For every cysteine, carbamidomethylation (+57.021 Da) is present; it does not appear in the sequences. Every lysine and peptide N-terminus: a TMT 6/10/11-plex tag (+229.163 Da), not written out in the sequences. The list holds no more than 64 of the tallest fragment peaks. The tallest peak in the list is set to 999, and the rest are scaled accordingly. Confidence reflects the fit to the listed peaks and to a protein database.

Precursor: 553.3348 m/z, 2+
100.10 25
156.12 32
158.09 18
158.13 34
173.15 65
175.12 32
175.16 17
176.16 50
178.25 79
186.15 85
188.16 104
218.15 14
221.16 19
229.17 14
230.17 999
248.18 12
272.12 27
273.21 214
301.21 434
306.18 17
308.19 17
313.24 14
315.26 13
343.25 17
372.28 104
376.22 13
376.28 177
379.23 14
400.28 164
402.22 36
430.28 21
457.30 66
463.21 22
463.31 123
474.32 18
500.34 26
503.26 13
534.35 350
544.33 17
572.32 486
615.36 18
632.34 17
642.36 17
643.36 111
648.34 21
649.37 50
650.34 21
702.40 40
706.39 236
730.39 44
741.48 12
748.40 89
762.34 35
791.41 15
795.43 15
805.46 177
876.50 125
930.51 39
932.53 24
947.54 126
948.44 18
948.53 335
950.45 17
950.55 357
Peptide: AVGDASK (near certain, 99%)
Molecular formula: C42[13C]8H86N10[15N]2O15; Theoretical neutral mass: 1104.6545 Da; Taxon: Homo sapiens; Measured neutral mass: 1104.655 Da
Ions assigned: 230.17 is intact tag, 272.12 is int(VGD), 273.21 is a1, 301.21 is b1, 372.28 is a2, 376.28 is y1, 400.28 is b2, 457.30 is b3, 463.31 is y2, 534.35 is y3, 544.33 is precursor-18(2+), 572.32 is b4, 632.34 is y4-17, 643.36 is b5, 649.37 is y4, 702.40 is a6, 706.39 is y5, 730.39 is b6, 805.46 is y6

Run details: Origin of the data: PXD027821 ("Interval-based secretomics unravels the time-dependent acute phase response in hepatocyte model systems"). Material from Homo sapiens was analysed. The study measures time-resolved protein secretion of the hepatocyte cell lines HepG2 and HepaRG after acute-phase stimulation with IL1b or IL6, using short serum-free collection windows over several days. It also tests ADAM and matrix metalloprotease inhibitors, such as TAPI-0, for their effect on cell surface shedding. Samples were multiplexed with TMT labels. Sample conditions: material: secretome (cell culture supernatant). Digestion protease: trypsin. Instrument for these spectra: Q Exactive.